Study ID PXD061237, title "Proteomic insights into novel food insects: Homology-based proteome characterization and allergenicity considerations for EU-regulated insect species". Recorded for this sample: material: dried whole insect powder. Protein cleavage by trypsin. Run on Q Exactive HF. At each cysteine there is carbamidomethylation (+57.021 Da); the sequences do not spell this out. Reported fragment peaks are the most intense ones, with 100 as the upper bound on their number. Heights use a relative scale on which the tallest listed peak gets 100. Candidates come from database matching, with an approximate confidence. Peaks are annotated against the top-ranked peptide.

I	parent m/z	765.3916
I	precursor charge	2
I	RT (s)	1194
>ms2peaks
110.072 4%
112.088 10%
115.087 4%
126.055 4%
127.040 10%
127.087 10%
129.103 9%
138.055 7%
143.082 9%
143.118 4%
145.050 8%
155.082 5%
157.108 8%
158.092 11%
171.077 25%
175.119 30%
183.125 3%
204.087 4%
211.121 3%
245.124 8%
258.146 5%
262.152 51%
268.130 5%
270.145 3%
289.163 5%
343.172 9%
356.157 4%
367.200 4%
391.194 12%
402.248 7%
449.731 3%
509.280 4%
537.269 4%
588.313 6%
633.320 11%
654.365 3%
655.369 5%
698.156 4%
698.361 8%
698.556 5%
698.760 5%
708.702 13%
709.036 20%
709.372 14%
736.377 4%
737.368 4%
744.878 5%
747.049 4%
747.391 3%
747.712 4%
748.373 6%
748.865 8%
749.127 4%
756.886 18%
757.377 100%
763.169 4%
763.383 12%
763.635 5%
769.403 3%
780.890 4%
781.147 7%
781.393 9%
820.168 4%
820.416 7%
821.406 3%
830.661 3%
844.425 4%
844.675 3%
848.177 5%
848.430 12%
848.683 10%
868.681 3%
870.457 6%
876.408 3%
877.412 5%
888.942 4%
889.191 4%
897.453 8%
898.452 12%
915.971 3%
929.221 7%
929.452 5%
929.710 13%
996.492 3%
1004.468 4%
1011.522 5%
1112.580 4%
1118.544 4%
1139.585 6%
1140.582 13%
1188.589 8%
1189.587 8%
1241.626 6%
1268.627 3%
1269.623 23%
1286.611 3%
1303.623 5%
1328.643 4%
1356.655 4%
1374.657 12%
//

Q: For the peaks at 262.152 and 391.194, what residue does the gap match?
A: The observed gap, 129.042, agrees with the residue mass of glutamate (E), 129.043.

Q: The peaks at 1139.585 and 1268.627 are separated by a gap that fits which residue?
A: The gap is 129.042, which matches glutamate (E), residue mass 129.043.

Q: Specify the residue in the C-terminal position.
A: R, arginine.

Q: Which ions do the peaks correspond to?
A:
ion	m/z
y1	175.12
y2	262.15
y3	391.19
y5	633.32
y7	876.41
y8	1004.47
y10	1188.59
b6	654.37
b8	897.45
b10	1139.59
b11	1268.63
y1-18	157.11
y1-17	158.09
y2-17	245.12
b2-17	211.12
b5-17	509.28
R-17 immonium	112.09
y10 13C	1189.59

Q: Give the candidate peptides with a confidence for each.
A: RANALQNELEESR
How sure: 99%
Close rivals: none close

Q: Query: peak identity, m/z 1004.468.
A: What appears at m/z 1004.468 is y8, namely the last 8 residues (QNELEESR), charge 1+.

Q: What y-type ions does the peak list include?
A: y1, y2, y3, y5, y7, y8 and y10.

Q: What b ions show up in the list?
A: b6, b8, b10 and b11.

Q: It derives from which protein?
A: Myosin heavy chain isoform L (Mhc, A0A1B1NJ80, Locusta migratoria), residues 1684 to 1696 (not unique: other genes encoding it, 2).